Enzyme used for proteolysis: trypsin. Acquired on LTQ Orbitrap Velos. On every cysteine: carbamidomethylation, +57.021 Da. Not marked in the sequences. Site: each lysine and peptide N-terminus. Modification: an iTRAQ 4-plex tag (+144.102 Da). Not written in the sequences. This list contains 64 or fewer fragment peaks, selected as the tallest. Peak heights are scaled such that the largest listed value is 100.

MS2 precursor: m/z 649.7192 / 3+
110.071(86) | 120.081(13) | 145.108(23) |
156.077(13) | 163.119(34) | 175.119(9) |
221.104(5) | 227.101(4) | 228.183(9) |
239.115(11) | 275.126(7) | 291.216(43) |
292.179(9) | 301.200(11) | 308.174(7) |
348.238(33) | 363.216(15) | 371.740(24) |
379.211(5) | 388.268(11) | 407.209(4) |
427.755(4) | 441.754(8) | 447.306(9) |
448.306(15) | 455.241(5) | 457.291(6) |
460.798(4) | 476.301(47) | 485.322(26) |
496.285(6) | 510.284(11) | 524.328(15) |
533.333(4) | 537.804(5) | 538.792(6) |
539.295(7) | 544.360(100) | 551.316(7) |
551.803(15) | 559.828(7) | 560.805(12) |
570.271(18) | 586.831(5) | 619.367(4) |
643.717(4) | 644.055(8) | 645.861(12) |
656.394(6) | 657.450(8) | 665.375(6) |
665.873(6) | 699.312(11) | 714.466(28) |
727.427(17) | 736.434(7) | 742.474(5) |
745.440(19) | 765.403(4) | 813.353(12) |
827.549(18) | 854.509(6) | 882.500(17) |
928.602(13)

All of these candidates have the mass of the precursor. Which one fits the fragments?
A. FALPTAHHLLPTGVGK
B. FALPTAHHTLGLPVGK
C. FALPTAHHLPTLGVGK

B (FALPTAHHTLGLPVGK).

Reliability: 99%
Identified fragments: 291.216 y1+, 348.238 y2+, 447.306 y3+, 544.360 y4+, 657.450 y5+, 714.466 y6+, 827.549 y7+, 928.602 y8+, 533.333 y9++, 736.434 y13++, 292.179 b1+, 363.216 b2+, 476.301 b3+, 745.440 b6+, 882.500 b7+, 441.754 b7++, 510.284 b8++, 560.805 b9++, 645.861 b11++, 524.328 y9-H2O++, 656.394 b5-H2O+, 727.427 b6-H2O+, 551.803 b9-H2O++, 448.306 a3+, 854.509 a7+, 643.717 precursor-H2O+++, 221.104 int HT-H2O, 239.115 int HT, 275.126 int HH, 110.071 immonium H, 120.081 immonium F, 644.055 precursor-H2O+++ iso1